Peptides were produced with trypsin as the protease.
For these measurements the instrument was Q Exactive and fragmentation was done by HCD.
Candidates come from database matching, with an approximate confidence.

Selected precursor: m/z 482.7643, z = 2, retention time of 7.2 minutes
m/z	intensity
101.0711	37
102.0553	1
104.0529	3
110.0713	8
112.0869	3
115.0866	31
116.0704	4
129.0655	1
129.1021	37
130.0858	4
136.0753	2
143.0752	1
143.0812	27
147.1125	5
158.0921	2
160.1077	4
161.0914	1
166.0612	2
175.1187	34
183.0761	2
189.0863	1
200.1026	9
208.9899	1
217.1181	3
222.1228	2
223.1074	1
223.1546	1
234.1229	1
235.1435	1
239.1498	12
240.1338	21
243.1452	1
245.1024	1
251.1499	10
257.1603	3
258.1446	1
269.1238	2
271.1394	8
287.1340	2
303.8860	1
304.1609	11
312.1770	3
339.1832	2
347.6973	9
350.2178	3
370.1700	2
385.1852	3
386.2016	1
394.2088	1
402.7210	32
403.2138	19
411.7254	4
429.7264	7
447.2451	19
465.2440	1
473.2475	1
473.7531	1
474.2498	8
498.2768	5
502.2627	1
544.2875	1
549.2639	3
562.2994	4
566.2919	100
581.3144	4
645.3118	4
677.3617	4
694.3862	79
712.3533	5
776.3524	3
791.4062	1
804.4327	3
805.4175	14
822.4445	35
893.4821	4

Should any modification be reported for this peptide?
No modifications to list.

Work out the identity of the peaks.
101.0711 -> Q immonium; 102.0553 -> E immonium; 112.0869 -> R-NH3 immonium; 115.0866 -> a2; 136.0753 -> Y immonium; 143.0812 -> b2; 158.0921 -> y1-NH3; 175.1187 -> y1; 200.1026 -> internal AQ; 243.1452 -> a3; 257.1603 -> internal QK; 271.1394 -> b3; 287.1340 -> y2-NH3; 304.1609 -> y2; 339.1832 -> y5-NH3^2+; 347.6973 -> y5^2+; 386.2016 -> y3-NH3; 402.7210 -> y6-H2O^2+; 403.2138 -> y6-NH3^2+; 411.7254 -> y6^2+; 447.2451 -> y7^2+; 473.7531 -> precursor-H2O^2+; 474.2498 -> precursor-NH3^2+; 544.2875 -> b5-H2O; 549.2639 -> y4-NH3; 562.2994 -> b5; 566.2919 -> y4; 677.3617 -> y5-NH3; 694.3862 -> y5; 804.4327 -> y6-H2O; 805.4175 -> y6-NH3; 822.4445 -> y6; 893.4821 -> y7

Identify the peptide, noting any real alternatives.
1. AAQKYVER (confident)

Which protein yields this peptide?
Heme oxygenase 2 (HMOX2, P30519), residues 130 to 137.

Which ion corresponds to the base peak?
Peak m/z 566.2919 -> y4: the last 4 residues (YVER), charge 1+.

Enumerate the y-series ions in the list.
y1, y2, y4, y5, y6 and y7.